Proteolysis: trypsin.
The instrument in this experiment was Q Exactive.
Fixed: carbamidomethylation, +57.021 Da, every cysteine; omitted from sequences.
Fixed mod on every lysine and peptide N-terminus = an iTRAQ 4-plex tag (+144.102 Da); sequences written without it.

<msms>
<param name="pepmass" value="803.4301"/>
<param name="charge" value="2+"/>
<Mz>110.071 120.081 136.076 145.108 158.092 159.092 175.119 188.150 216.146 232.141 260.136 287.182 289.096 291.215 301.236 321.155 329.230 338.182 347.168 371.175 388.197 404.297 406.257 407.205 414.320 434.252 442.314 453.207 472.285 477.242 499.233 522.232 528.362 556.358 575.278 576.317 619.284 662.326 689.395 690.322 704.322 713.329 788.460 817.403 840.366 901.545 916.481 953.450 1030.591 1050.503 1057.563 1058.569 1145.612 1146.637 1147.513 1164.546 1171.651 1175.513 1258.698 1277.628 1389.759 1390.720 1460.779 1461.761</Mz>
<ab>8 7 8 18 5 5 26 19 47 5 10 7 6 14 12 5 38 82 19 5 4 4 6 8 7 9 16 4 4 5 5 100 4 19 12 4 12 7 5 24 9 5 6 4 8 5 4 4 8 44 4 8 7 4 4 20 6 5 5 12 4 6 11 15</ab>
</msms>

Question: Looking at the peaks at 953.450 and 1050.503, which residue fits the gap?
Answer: Taking the difference yields 97.053, in agreement with proline (P), residue mass 97.053.

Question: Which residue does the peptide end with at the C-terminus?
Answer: R (arginine).

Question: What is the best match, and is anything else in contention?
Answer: AILNPLCQVDYR
Certainty: confident, 99%

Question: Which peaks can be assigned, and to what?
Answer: 175.119 [y1+], 338.182 [y2+], 453.207 [y3+], 840.366 [y6+], 953.450 [y7+], 1050.503 [y8+], 1164.546 [y9+], 1277.628 [y10+], 1390.720 [y11+], 216.146 [b1+], 329.230 [b2+], 442.314 [b3+], 556.358 [b4+], 158.092 [y1-NH3+], 321.155 [y2-NH3+], 662.326 [y5-H2O+], 1147.513 [y9-NH3+], 188.150 [a1+], 301.236 [a2+], 414.320 [a3+], 528.362 [a4+], 289.096 [int. CQ], 371.175 [int. PLC], 499.233 [int. PLCQ], 713.329 [int. PLCQVD], 136.076 [imm(Y)], 145.108 [intact tag]

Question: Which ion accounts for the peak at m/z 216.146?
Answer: The peak at m/z 216.146 belongs to b1+, i.e. the first residue (A), charge 1+.